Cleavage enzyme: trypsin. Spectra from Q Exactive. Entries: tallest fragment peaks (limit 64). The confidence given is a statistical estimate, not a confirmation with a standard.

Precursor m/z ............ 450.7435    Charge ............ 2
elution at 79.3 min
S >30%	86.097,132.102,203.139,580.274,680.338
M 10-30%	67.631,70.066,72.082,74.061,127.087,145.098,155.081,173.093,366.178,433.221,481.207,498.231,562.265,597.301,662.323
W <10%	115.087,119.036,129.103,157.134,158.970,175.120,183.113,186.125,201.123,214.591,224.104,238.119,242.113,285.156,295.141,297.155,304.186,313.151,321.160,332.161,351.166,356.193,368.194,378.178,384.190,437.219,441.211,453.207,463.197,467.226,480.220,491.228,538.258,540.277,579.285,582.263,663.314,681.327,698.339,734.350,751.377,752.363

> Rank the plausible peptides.
GPSAANVTAL - near certain, 99%

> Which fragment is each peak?
y1 132.102
b8-H2O 680.338
immonium L/I 86.097
y2 203.139
b7-NH3 580.274
immonium V 72.082
b6 498.231
immonium T 74.061
int TA 173.093
b6-NH3 481.207
a2 127.087
b7 597.301
immonium P 70.066
b2 155.081
int TA-CO 145.098
b5-H2O 366.178
b5 384.190
b6-H2O 480.220
b8-NH3 681.327
b8 698.339
b9-NH3 752.363
b4 313.151
b7-H2O 579.285
y3 304.186
int PSAAN 441.211
b9-H2O 751.377
b3 242.113
int PSAANV 540.277
a4 285.156
b3-H2O 224.104
a5 356.193
int VT-H2O 183.113
b4-H2O 295.141
int VT 201.123

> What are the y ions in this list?
y1, y2 and y3.